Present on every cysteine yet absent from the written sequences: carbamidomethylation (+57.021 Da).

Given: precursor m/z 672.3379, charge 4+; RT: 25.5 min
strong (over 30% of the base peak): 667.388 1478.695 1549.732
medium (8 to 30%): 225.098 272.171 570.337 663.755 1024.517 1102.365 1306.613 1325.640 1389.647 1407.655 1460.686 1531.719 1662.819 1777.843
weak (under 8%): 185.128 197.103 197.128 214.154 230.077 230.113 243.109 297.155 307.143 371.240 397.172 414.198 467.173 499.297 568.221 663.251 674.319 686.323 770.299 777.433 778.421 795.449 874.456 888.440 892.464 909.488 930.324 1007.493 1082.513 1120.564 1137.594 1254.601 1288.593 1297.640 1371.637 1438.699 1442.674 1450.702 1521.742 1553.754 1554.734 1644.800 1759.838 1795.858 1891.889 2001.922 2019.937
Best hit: HSPTATRPSANGETAALN[Deamidated]NQPAQVPR
ID confidence: 0.98
Runners-up: none found
Calculated monoisotopic mass: 2685.3219 Da
Mass error: +0.2 ppm
Intensity explained: 79%
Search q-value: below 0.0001
Taxon: Sordaria macrospora
Residues whose order the peaks leave open: H1-S2, P3-E13, P25-R26
Explained peaks: [(667.388, "y6"), (1549.732, "b16"), (1478.695, "b15"), (1460.686, "b15-H2O"), (225.098, "b2"), (1389.647, "b14-H2O"), (1531.719, "b16-H2O"), (272.171, "y2"), (1407.655, "b14"), (1777.843, "b18"), (1024.517, "y9"), (1306.613, "b13"), (1662.819, "b17"), (570.337, "y5"), (795.449, "y7"), (1759.838, "b18-H2O"), (1007.493, "y9-NH3"), (371.240, "y3"), (499.297, "y4"), (2019.937, "b20"), (1891.889, "b19"), (1521.742, "a16"), (297.155, "internal QPA"), (2001.922, "b20-H2O"), (909.488, "y8"), (1644.800, "b17-H2O"), (778.421, "y7-NH3"), (892.464, "y8-NH3"), (197.128, "internal VP"), (230.077, "internal N[Deamidated]N"), (1450.702, "a15"), (185.128, "internal AL"), (1288.593, "b13-H2O"), (1137.594, "y10"), (197.103, "a2"), (243.109, "internal NQ"), (414.198, "internal ALN[Deamidated]N")]

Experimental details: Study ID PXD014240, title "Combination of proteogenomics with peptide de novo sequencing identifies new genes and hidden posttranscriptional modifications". Organism: Sordaria macrospora. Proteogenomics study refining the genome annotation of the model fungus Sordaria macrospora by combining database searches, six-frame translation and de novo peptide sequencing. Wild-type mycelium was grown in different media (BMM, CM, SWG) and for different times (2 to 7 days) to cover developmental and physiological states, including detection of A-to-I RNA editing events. The sample: strain: R19027 (wild type); genotype: wild type; genome: PRJNA391581; material: mycelium; time: 7 days; medium: BMM liquid medium; method: trypsin digestion, pH 8. Digestion enzyme: trypsin.